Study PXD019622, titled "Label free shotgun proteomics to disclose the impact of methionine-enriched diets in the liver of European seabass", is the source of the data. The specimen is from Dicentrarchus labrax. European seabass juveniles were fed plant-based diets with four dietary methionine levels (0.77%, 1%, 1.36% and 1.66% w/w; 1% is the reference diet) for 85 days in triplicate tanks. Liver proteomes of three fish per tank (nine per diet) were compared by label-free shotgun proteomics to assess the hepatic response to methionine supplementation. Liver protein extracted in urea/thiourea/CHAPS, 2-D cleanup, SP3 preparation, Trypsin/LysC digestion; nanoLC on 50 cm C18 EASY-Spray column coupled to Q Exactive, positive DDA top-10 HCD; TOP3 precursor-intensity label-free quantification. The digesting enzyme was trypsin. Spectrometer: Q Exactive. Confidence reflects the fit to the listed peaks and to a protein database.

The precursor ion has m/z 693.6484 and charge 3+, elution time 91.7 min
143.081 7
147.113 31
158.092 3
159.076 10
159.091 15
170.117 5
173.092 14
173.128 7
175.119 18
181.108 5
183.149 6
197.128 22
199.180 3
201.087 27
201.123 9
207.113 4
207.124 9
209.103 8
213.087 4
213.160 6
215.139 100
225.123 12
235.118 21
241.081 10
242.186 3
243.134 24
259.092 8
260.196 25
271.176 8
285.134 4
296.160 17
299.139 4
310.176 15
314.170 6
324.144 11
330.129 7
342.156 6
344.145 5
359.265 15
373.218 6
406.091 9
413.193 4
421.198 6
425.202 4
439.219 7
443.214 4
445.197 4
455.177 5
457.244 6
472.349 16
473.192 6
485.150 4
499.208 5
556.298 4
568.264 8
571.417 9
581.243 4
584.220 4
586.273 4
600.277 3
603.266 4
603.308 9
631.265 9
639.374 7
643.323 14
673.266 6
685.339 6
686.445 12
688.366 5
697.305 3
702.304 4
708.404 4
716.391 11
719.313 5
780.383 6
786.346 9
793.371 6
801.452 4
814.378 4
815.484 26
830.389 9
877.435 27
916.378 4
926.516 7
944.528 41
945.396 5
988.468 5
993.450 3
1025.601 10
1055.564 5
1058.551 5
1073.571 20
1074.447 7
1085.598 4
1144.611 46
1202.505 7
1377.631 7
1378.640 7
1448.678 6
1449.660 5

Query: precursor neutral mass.
Taking the proton mass 1.00728 off the m/z and then multiplying by 3 gives 2077.923 Da.

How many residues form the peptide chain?
Residue count: 17.

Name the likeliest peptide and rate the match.
ASMGFHAGWEQPHWFYK
Confidence: 99%
Close rivals: none

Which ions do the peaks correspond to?
y1 = 147.11 | b2 = 159.08 | Imm-W = 159.09 | y2 = 310.18 | y6^2 = 439.22 | y3 = 457.24 | a6 = 603.27 | b6 = 631.27 | y4 = 643.32 | b7 = 702.30 | y5 = 780.38 | y12^2 = 793.37 | y6 = 877.44 | b9 = 945.40 | y7-NH3 = 988.47 | b10 = 1074.45 | b11 = 1202.51 | y10 = 1377.63 | y10 M+1 = 1378.64 | y11 = 1448.68

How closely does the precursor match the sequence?
The calculated m/z equals 693.6492; accordingly, the error equals -1.1 ppm.

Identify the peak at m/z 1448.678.
The ion y11 accounts for m/z 1448.678: the last 11 residues (AGWEQPHWFYK), charge 1+.